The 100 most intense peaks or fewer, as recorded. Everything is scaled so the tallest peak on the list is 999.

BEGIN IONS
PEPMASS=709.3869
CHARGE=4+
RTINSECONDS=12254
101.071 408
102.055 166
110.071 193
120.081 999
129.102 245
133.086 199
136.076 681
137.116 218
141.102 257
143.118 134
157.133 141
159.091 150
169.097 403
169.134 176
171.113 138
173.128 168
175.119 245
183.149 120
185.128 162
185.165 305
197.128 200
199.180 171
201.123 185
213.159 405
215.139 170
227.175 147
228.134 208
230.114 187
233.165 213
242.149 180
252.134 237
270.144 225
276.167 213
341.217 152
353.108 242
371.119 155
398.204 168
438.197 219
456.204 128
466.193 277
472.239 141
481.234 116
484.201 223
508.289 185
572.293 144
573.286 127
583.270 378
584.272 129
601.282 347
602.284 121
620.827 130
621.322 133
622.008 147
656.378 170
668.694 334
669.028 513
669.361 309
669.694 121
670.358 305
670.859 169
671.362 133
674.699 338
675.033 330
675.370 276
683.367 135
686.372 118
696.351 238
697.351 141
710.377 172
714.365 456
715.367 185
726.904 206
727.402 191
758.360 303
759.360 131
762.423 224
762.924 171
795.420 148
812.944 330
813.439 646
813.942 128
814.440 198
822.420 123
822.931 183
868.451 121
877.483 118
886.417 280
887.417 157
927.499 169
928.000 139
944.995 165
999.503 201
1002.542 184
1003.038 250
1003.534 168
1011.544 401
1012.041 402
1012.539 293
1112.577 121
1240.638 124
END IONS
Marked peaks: 175.119 = y1; 572.293 = y4; 758.360 = y6; 886.417 = y7; 999.503 = y8; 1112.577 = y9; 1240.638 = y10; 620.827 = y10^2+; 726.904 = y12^2+; 762.423 = y13^2+; 812.944 = y14^2+; 927.499 = y16^2+; 1011.544 = y18^2+; 674.699 = y18^3+; 601.282 = b6; 714.365 = b7; 813.439 = b8; 822.420 = y7-64; 868.451 = y15-17^2+; 1002.542 = y18-18^2+; 1003.038 = y18-17^2+; 371.119 = b4-18; 484.201 = b5-18; 583.270 = b6-18; 696.351 = b7-18; 795.420 = b8-18; 102.055 = a1; 573.286 = a6; 686.372 = a7; 252.134 = internal PAT-18; 270.144 = internal PAT; 341.217 = internal IVQ; 398.204 = internal PATQ; 101.071 = imm(Q); 110.071 = imm(H); 584.272 = b6-18 13C; 602.284 = b6 13C; 675.033 = y18^3+ 13C; 675.370 = y18^3+ 13C2; 697.351 = b7-18 13C; 715.367 = b7 13C; 727.402 = y12^2+ 13C; 759.360 = y6 13C; 762.924 = y13^2+ 13C; 814.440 = b8 13C; 887.417 = y7 13C; 928.000 = y16^2+ 13C; 1003.534 = y18-17^2+ 13C; 1012.041 = y18^2+ 13C; 1012.539 = y18^2+ 13C2
Proposed peptide: EDGSIVIVPATQTAIVQLLQGEHM[Oxidation]LR
Match confidence: 0.99
Next best: none
Mods: oxidation on M24
Elemental formula: C123H208N34O40S
Monoisotopic mass: 2833.5008 Da
Mass error: +6.2 ppm
Backbone bonds with an ion: 14 of 25
Source protein: WD repeat-containing protein 7 (WDR7, Q9Y4E6)
Position in protein: 426-451
Species: Homo sapiens
Observed mass: 2833.518 Da
Order taken from the database: E1-V6, P9-A10, T11-Q12, I15-V16, G21-E22, H23-L25

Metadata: Sample species: Homo sapiens. Recorded for this sample: material: prostate tissue (FFPE radical prostatectomy); extract: whole cell protein extract, SAX fractionated; method: Super-SILAC spike-in reference, Q Exactive. Peptides were produced with trypsin as the protease. These are HCD spectra.